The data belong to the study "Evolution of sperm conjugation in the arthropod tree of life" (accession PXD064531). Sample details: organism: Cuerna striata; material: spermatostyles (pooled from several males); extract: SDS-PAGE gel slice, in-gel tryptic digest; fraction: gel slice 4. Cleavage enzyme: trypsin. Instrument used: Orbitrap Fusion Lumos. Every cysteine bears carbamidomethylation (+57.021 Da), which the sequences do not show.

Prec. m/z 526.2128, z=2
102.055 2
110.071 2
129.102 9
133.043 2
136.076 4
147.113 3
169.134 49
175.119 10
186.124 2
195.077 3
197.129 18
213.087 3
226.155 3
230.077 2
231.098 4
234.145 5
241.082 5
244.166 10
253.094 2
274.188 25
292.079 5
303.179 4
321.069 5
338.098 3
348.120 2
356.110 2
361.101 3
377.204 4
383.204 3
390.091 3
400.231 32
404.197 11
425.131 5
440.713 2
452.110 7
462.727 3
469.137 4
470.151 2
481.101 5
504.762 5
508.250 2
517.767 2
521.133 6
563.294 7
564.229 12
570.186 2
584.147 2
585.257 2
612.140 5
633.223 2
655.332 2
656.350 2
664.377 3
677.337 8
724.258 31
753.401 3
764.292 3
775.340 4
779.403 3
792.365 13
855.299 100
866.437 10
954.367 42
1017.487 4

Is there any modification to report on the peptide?
Nope.

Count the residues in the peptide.
Its length is 8 residues.

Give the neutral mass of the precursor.
It is 1050.411 Da, since (m/z − 1.00728) × 2 gives that value.

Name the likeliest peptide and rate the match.
PVMCCCPK
P(correct): 99%

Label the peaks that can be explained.
855.299 y6 | 169.134 a2 | 954.367 y7 | 724.258 y5 | 197.129 b2 | 564.229 y4 | 404.197 y3 | 244.166 y2 | 129.102 y1-H2O | 452.110 internal MCC | 481.101 internal CCC | 321.069 internal CC | 612.140 internal MCCC | 292.079 internal MC | 147.113 y1 | 226.155 y2-H2O | 133.043 imm. C(cam)